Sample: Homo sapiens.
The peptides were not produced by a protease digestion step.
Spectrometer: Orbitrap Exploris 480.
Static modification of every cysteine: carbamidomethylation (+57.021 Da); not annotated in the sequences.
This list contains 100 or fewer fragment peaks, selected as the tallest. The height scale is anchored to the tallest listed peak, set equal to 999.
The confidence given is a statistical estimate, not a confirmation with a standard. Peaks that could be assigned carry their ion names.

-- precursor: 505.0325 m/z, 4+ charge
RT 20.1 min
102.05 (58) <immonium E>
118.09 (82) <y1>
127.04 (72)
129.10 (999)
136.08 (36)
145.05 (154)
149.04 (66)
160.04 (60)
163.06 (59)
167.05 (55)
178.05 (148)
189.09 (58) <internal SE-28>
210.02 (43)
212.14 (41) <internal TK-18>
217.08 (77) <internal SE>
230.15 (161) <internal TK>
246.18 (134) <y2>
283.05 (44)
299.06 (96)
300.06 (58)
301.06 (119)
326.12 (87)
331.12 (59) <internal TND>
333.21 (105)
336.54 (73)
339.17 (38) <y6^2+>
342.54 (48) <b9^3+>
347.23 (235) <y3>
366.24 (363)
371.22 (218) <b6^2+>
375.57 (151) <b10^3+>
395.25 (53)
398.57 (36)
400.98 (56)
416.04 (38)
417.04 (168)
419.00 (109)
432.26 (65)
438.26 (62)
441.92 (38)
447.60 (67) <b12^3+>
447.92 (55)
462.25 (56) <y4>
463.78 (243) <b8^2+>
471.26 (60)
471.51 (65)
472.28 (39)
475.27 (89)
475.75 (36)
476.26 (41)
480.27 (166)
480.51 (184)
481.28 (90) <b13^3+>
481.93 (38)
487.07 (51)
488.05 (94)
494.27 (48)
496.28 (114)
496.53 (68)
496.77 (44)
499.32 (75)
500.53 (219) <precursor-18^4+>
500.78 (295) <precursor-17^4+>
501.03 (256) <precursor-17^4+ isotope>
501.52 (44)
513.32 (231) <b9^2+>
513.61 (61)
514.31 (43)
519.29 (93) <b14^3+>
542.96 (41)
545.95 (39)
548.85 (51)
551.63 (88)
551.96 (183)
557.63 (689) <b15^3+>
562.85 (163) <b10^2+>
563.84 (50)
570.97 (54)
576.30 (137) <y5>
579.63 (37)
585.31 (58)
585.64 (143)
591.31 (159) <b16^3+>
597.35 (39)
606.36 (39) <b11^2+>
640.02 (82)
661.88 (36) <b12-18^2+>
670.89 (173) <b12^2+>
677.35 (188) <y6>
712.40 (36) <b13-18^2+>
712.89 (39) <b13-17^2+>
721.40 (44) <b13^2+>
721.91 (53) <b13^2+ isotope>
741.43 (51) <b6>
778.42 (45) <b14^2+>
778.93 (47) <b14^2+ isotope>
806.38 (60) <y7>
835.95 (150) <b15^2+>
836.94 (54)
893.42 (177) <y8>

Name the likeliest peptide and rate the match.
1. TRRIVDGKVVSETNDTKV (very strong, 99%)

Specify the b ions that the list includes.
b6, b8, b9, b10, b11, b12, b13, b14, b15 and b16.